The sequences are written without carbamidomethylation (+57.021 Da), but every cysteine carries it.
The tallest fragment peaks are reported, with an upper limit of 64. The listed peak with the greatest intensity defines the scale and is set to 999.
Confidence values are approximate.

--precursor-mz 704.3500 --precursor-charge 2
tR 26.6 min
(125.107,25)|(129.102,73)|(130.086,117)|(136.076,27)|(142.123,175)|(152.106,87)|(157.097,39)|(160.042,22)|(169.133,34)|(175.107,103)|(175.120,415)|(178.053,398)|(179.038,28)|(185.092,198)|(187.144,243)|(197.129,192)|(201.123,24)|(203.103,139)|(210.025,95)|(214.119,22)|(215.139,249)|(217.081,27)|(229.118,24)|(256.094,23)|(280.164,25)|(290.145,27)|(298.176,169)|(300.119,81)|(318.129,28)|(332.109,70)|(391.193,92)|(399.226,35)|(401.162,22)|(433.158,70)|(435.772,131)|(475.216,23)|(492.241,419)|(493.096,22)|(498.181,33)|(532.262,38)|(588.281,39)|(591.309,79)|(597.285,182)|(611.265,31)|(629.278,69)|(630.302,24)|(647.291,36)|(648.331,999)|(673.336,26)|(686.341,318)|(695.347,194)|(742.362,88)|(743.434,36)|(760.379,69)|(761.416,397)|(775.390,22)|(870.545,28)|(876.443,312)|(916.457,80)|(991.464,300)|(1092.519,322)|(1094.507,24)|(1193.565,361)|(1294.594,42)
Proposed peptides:
1. LTTTDDIGVTTDR: near certain
Modified residues: none
Calculated mass: 1406.6889 Da
Bonds covered: 11 of 12
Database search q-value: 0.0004
Measured neutral mass: 1406.685 Da
Order taken from the database: L1-T2
Fragment assignments:
129.102,int. GV-CO
157.097,int. GV
175.107,int. TT-CO
175.120,y1
185.092,int. TT-H2O
187.144,a2
197.129,b2-H2O
201.123,int. VT
203.103,int. TT
215.139,b2
217.081,int. TD
229.118,int. DI
290.145,y2
298.176,b3-H2O
300.119,int. TTD-H2O
318.129,int. TTD
332.109,int. TDD
391.193,y3
399.226,b4-H2O
433.158,int. TTDD
475.216,y4-NH3
492.241,y4
532.262,b5
588.281,y11-H2O(2+)
591.309,y5
597.285,y11(2+)
629.278,b6-H2O
647.291,b6
648.331,y6
695.347,precursor-H2O(2+)
742.362,b7-H2O
760.379,b7
761.416,y7
876.443,y8
916.457,b9
991.464,y9
1092.519,y10
1193.565,y11

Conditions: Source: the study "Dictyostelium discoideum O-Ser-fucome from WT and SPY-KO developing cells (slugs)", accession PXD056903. In terms of species, the sample is from Dictyostelium discoideum. Conditions of this sample: strain: AX3; genotype: wild type; treatment: immunoprecipitation with anti-O-Ser-fucose antibody; extract: anti-FOS immunoprecipitate. The enzyme used for digestion was trypsin. The fragmentation method was HCD, and the measurements were made on Q Exactive Plus.